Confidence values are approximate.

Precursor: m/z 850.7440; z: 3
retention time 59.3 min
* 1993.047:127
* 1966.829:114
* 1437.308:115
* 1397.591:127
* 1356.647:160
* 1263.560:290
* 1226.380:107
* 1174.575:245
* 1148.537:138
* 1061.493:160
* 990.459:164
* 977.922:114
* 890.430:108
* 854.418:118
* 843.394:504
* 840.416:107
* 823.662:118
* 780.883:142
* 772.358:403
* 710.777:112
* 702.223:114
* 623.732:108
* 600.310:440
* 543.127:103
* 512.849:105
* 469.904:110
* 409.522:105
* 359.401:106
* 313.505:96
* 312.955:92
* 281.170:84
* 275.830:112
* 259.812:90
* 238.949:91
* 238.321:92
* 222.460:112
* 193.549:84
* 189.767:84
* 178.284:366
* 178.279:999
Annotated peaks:
m/z 600.310: y6
m/z 772.358: y8 +GD
m/z 843.394: y9 +A
m/z 990.459: y10 +F
m/z 1148.537: y12 +GT
m/z 1263.560: y13 +D
m/z 1061.493: b11
m/z 1174.575: b12 +L
m/z 780.883: b16(2+)
m/z 854.418: b17(2+) +F
Proposed peptide: KLSASEAADMGLLDGTFAGDPAEGAR
Certainty: fairly confident
Precursor error: +1.3 ppm | Intensity explained: 37% | Bonds covered: 8 of 25 | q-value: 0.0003 | Protein match: Putative enoyl-CoA hydratase/isomerase YhaR (yhaR, O07533) | Measured neutral mass: 2549.210 Da | Order taken from the database: K1-G11, G15-T16, G19-D20, P21-R26

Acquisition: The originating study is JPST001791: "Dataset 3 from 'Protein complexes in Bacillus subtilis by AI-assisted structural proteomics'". Material from Bacillus subtilis subsp. subtilis str. 168 was analysed. Cells crosslinked in suspension with DSSO, lysed; soluble proteome fractionated by protein SEC into pools; tryptic digestion; crosslinked peptides enriched by SCX and separated by peptide SEC; Orbitrap Fusion Lumos or Q Exactive HF LC-MS/MS. Protease: trypsin. Run on Orbitrap Fusion Lumos.